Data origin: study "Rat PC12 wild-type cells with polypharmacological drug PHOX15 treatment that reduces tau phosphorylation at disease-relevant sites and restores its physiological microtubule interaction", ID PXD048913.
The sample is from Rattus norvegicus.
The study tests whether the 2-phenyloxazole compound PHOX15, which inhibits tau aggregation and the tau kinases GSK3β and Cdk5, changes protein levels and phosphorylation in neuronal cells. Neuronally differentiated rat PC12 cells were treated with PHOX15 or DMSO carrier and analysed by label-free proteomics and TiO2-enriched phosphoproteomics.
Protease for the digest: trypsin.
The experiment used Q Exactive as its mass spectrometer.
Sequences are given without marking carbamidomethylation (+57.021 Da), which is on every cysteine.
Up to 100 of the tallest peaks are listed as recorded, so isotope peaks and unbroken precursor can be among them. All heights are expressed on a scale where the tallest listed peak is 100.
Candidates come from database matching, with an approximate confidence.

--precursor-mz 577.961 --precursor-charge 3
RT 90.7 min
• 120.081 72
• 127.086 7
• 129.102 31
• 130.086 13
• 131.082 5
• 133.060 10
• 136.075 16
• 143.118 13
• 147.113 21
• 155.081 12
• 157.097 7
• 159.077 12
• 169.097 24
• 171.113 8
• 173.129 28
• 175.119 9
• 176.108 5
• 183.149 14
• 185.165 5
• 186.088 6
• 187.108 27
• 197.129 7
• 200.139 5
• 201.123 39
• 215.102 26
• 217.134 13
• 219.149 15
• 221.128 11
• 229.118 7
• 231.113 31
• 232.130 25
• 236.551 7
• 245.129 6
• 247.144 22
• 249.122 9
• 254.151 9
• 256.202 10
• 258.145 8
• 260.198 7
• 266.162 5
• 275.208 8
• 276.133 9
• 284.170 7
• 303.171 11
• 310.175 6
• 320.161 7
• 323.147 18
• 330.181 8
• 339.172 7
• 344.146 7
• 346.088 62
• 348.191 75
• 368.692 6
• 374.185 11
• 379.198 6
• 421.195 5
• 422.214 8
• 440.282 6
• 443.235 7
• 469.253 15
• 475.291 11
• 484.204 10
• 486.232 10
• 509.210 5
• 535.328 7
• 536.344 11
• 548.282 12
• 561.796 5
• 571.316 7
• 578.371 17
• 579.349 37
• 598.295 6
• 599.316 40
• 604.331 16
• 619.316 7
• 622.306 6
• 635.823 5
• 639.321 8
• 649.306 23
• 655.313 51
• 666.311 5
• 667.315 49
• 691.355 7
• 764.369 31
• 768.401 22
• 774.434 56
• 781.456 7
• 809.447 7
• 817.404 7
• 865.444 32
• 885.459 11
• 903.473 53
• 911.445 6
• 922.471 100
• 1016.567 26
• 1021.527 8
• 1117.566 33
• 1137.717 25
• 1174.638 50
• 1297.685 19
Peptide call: VDDDLGTIEGLEEAKK
Est. probability: 99%
Other candidates: n/a
Elemental formula: C73H122N18O30
Matched intensity: 20%
Bonds covered: 9 of 15
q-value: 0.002
Protein: Myosin-10 (Myh10, Q9JLT0)
Residues: 1380-1395
Neutral mass: 1730.861 Da
Order taken from the database: V1-D2, D3-L5, G6-T7, G10-L11, E13-A14
Fragment ions: 774.434 (y7), 903.473 (y8), 1174.638 (y11), 129.102 (y1-H2O), 187.108 (a2), 215.102 (b2), 1016.567 (y9), 147.113 (y1), 604.331 (y5), 130.086 (y1-NH3), 475.291 (y4), 885.459 (y8-H2O), 275.208 (y2), 443.235 (y8-H2O++)
Probably co-isolated: GQHVTGSPFQFTVGPLGEGGAHK (4+, m/z 577.79): 186.088 (b2), 284.170 (y2), 323.147 (b3), 422.214 (b4), 469.253 (y5), 598.295 (y6), 655.313 (y7), 667.315 (b7), 764.369 (b8), 768.401 (y8), 922.471 (y10)